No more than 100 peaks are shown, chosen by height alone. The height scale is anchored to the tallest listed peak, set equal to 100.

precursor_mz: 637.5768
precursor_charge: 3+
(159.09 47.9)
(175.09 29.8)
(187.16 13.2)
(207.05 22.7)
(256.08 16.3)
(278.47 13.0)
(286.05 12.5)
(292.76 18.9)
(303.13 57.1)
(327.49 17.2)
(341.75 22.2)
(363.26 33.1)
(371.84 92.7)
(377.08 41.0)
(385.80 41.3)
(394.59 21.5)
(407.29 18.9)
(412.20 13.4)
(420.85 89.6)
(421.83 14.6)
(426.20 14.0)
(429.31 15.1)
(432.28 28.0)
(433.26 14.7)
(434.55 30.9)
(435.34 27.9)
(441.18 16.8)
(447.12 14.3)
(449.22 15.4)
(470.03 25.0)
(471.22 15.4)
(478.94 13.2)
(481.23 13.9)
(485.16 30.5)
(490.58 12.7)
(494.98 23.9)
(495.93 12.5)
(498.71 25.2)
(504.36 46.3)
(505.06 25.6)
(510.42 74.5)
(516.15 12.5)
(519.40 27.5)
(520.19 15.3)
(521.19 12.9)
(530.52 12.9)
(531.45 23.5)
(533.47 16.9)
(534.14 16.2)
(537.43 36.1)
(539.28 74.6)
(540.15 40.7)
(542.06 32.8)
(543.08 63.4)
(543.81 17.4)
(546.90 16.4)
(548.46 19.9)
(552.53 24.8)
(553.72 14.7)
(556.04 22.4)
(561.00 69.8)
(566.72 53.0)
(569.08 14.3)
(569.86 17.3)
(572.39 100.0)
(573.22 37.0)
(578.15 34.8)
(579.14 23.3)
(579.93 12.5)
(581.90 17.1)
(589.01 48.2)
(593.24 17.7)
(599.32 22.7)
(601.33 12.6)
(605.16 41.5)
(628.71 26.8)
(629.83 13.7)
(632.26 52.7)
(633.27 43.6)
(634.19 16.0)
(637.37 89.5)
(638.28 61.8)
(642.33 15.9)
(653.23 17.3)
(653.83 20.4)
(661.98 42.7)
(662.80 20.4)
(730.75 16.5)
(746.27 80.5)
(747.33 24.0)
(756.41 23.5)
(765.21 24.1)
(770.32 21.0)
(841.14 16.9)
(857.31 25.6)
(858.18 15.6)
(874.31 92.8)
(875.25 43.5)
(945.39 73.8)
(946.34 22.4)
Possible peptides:
- SVS[+79.9663]HGS[+79.9663]NHAQNAEEQR - 70%
- S[+79.9663]VSHGS[+79.9663]NHAQNAEEQR - 30%
Same sequence; the site is what is uncertain.
Species: Mus musculus
Measured neutral mass: 1909.709 Da
Interpreted peaks for the leading candidate: 175.09 -> y1 | 303.13 -> y2 | 432.28 -> y3 | 632.26 -> y5 | 746.27 -> y6 | 874.31 -> y7 | 945.39 -> y8 | 542.06 -> y9²⁺ | 519.40 -> b9²⁺ | 286.05 -> y2-NH3 | 857.31 -> y7-NH3 | 256.08 -> b3-H3PO4 | 434.55 -> b8-H3PO4²⁺ | 534.14 -> b10-H3PO4²⁺ | 159.09 -> a2 | 605.16 -> parent-H3PO4³⁺ | 747.33 -> y6 13C | 858.18 -> y7-NH3 13C | 875.25 -> y7 13C | 946.34 -> y8 13C

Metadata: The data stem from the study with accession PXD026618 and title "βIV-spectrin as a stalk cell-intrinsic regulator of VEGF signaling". The sample was sourced from Mus musculus. Recorded for this sample: material: endothelial cells; extract: phosphopeptide enrichment, TiO2. Acquired on Orbitrap Fusion Lumos. Expect fragment mass errors of up to 0.5 m/z.